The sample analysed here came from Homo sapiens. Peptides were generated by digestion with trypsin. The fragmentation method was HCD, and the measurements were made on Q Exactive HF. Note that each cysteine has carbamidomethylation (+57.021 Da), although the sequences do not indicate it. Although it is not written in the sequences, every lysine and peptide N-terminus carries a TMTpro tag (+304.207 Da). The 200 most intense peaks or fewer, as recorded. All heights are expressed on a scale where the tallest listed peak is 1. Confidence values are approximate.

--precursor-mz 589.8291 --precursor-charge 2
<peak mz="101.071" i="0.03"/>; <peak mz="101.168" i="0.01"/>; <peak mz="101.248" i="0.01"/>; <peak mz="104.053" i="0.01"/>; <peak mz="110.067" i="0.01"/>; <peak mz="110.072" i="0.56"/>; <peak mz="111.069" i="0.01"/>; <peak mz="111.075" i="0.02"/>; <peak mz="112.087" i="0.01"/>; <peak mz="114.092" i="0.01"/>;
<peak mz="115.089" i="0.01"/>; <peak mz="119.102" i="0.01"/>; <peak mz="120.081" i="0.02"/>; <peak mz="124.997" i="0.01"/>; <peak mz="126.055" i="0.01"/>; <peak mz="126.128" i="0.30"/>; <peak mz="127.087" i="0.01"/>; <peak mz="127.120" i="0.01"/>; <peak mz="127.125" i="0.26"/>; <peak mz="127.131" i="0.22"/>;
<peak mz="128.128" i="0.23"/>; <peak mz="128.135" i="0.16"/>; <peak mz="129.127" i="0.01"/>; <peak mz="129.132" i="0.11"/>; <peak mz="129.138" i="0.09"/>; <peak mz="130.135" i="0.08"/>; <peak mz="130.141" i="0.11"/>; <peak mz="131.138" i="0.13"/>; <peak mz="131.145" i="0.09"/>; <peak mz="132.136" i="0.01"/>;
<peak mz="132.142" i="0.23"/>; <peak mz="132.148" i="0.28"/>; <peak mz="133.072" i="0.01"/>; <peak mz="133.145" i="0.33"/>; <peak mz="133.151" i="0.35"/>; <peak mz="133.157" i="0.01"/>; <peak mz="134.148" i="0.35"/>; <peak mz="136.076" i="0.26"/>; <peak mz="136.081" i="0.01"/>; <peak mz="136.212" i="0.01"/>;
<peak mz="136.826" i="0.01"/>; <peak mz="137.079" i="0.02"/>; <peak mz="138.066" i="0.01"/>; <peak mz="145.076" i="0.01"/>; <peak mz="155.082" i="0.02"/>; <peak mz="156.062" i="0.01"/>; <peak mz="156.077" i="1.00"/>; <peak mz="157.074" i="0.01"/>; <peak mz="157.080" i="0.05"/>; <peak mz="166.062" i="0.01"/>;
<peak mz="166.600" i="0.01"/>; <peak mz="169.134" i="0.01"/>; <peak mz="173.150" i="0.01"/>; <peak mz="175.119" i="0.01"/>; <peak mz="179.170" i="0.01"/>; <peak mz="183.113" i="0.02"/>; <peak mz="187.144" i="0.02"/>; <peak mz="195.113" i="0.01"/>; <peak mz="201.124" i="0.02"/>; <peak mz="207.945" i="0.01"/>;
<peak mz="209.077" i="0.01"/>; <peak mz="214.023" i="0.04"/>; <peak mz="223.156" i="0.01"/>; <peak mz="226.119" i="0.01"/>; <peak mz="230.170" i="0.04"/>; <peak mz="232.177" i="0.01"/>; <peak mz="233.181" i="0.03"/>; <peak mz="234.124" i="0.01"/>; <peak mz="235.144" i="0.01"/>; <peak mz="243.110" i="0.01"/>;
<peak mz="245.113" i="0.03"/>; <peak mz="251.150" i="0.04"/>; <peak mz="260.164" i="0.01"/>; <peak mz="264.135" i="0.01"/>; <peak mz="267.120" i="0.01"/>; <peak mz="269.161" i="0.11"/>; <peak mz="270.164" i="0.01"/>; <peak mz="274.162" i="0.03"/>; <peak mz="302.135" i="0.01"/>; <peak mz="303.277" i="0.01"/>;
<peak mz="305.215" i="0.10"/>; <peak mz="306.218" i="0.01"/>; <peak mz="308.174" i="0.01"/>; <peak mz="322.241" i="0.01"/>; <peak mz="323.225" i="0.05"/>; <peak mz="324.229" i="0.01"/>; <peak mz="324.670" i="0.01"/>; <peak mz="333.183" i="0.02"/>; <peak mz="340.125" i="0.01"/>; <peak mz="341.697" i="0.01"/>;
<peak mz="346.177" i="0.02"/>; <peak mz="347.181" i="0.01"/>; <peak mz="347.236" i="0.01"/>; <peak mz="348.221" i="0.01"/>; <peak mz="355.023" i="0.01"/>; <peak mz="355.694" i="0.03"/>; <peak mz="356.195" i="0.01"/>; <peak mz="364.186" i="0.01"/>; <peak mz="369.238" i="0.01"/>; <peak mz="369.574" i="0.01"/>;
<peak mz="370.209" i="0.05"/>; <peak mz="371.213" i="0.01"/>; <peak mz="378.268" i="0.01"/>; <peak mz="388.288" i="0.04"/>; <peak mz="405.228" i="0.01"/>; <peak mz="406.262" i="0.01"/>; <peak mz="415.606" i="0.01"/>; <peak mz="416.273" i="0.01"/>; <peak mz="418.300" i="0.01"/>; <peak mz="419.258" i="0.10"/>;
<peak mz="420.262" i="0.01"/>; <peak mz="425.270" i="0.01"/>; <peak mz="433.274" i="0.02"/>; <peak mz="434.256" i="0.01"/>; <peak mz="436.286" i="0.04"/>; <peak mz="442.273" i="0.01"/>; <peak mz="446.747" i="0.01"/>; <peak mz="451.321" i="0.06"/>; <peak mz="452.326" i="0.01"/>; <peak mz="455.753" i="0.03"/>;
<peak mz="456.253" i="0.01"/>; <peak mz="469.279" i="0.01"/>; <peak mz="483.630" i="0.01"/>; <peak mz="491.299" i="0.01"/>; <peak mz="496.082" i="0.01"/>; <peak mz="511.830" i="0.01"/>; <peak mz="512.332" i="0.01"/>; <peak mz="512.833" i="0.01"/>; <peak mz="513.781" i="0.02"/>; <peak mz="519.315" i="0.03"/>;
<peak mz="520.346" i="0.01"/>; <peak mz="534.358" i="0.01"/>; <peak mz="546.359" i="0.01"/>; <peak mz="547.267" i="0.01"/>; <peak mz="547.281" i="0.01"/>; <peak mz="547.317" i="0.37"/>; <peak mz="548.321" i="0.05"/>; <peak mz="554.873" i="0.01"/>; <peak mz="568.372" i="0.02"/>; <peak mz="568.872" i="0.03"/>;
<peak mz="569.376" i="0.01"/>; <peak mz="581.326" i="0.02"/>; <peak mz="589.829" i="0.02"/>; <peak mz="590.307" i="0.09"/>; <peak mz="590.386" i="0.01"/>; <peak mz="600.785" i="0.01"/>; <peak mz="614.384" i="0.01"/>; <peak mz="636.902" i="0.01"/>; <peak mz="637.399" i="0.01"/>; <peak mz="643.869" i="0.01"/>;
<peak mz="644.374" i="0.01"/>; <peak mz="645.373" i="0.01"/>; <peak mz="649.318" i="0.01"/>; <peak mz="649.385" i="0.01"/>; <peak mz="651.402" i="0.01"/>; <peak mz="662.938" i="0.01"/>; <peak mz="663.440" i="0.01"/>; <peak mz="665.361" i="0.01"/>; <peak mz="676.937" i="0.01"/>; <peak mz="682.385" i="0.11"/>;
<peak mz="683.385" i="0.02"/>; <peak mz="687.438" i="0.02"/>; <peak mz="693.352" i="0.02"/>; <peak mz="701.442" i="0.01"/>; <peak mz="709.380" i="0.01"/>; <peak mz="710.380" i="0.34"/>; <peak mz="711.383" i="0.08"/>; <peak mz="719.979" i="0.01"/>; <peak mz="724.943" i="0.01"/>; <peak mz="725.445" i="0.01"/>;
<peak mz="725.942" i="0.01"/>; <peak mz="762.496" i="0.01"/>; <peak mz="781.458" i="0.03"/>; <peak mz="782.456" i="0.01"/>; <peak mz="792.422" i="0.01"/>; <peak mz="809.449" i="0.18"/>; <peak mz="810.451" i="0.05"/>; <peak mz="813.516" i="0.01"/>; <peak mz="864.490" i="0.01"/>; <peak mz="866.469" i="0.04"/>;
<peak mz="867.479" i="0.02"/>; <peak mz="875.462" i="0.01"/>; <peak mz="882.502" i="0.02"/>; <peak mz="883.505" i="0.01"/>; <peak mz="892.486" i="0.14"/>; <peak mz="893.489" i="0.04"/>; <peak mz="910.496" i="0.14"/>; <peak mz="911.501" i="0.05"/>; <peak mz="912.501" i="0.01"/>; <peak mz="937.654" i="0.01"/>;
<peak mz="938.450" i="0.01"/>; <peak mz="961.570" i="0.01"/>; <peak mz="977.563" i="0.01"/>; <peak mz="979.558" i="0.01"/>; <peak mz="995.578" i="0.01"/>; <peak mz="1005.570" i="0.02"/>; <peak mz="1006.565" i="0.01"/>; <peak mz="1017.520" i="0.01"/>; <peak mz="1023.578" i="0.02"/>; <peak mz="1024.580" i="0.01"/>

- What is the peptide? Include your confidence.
  1. NQYVTLH (99%)

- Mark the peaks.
  156.077 y1+ | 269.161 y2+ | 370.209 y3+ | 469.279 y4+ | 235.144 y4++ | 419.258 b1+ | 547.317 b2+ | 710.380 b3+ | 809.449 b4+ | 910.496 b5+ | 1023.578 b6+ | 138.066 y1-H2O+ | 251.150 y2-H2O+ | 693.352 b3-NH3+ | 792.422 b4-NH3+ | 892.486 b5-H2O+ | 1005.570 b6-H2O+ | 682.385 a3+ | 781.458 a4+ | 882.502 a5+ | 589.829 prec++ | 183.113 int. VT-H2O | 201.124 int. VT | 346.177 int. YVT-H2O | 364.186 int. YVT | 101.071 immonium Q | 110.072 immonium H | 136.076 immonium Y | 305.215 whole tag | 126.128 reporter | 127.120 reporter | 127.125 reporter | 127.131 reporter | 128.128 reporter | 128.135 reporter | 129.127 reporter | 129.132 reporter | 129.138 reporter | 130.135 reporter | 130.141 reporter | 131.138 reporter | 131.145 reporter | 132.136 reporter | 132.142 reporter | 132.148 reporter | 133.145 reporter | 133.151 reporter | 133.157 reporter | 134.148 reporter | 111.075 immonium H M+1 | 157.080 y1+ M+1 | 270.164 y2+ M+1 | 306.218 whole tag M+1 | 347.181 int. YVT-H2O M+1 | 371.213 y3+ M+1 | 420.262 b1+ M+1 | 548.321 b2+ M+1 | 683.385 a3+ M+1 | 711.383 b3+ M+1 | 782.456 a4+ M+1 | 810.451 b4+ M+1 | 883.505 a5+ M+1 | 893.489 b5-H2O+ M+1 | 911.501 b5+ M+1 | 912.501 b5+ M+2 | 1006.565 b6-H2O+ M+1 | 1024.580 b6+ M+1

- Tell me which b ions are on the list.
  b1, b2, b3, b4, b5 and b6.

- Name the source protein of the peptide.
  Proteasome activator complex subunit 3 (PSME3, P61289), residues 226 to 232.

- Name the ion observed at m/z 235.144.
  At m/z 235.144 the ion is y4++, which denotes the last 4 residues (VTLH), charge 2+.